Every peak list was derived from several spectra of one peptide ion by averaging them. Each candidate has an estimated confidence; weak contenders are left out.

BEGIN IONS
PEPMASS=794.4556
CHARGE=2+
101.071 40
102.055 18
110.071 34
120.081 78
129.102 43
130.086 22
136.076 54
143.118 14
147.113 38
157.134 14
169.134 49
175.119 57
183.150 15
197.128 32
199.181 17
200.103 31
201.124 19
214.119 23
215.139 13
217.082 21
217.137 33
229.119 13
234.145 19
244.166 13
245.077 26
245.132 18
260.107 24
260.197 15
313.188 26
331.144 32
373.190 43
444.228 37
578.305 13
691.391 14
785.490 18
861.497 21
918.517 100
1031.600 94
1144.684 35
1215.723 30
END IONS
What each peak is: [(101.071, "imm Q"), (120.081, "imm F"), (175.119, "y1"), (200.103, "int. QA"), (217.137, "a2"), (245.132, "b2"), (260.107, "int. MQ"), (313.188, "int. QAI"), (331.144, "int. MQA"), (373.190, "b3"), (444.228, "b4"), (578.305, "y6"), (691.391, "y7"), (861.497, "y9"), (918.517, "y10"), (1031.600, "y11"), (1144.684, "y12"), (1215.723, "y13")]
Best hit: IMQAIIGGIIAGFGAR 99%
Modifications: none | Monoisotopic mass: 1586.8967 Da | Bonds covered: 9 of 15 | Order not fixed by the main ion series: I1-M2, G8-I9, A11-A15

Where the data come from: Organism(s): Escherichia coli. The spectra were recorded with HCD fragmentation.